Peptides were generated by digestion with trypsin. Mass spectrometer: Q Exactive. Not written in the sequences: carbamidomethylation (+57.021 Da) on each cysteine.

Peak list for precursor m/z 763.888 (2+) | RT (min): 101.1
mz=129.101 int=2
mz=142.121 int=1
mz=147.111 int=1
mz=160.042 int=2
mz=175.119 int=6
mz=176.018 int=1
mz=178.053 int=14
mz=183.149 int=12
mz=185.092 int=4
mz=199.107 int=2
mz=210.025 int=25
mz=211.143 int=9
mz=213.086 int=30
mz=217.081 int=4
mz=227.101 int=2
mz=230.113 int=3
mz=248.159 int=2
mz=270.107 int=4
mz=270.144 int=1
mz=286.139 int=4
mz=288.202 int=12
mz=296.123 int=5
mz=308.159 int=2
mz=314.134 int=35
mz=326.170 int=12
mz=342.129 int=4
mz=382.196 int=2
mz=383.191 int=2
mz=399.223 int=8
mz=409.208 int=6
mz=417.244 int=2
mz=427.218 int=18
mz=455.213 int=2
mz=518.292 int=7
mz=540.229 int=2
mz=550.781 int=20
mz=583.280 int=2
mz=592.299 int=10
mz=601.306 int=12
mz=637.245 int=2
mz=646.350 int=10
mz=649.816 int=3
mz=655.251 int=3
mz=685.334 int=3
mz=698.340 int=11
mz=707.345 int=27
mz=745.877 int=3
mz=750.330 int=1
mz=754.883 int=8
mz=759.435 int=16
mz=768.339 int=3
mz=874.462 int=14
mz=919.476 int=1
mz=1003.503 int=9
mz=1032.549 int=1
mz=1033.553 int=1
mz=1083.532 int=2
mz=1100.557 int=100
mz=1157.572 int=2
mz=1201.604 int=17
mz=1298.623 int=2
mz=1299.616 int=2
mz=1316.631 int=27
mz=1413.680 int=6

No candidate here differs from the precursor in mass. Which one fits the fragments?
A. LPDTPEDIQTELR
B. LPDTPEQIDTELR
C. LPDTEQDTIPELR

A, that is, LPDTPEDIQTELR.

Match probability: 0.99
Ions assigned: y1 (175.119), a2 (183.149), internal PD-28 (185.092), internal TP (199.107), b2 (211.143), internal PD (213.086), internal DT (217.081), internal PE (227.101), internal QT (230.113), y2 (288.202), internal PDT-18 (296.123), b3-18 (308.159), internal PDT (314.134), b3 (326.170), internal PED (342.129), a4 (399.223), b4-18 (409.208), y3 (417.244), b4 (427.218), internal PEDI (455.213), y4 (518.292), internal PDTPE (540.229), y9^2+ (550.781), y10-18^2+ (592.299), y10^2+ (601.306), y5 (646.350), y11-18^2+ (649.816), internal PDTPED (655.251), y12-18^2+ (698.340), y12^2+ (707.345), b7-18 (750.330), precursor-18^2+ (754.883), y6 (759.435), b7 (768.339), y7 (874.462), y8 (1003.503), y9-17 (1083.532), y9 (1100.557), y10 (1201.604), y11-18 (1298.623), y11-18 13C (1299.616), y11 (1316.631), y12 (1413.680)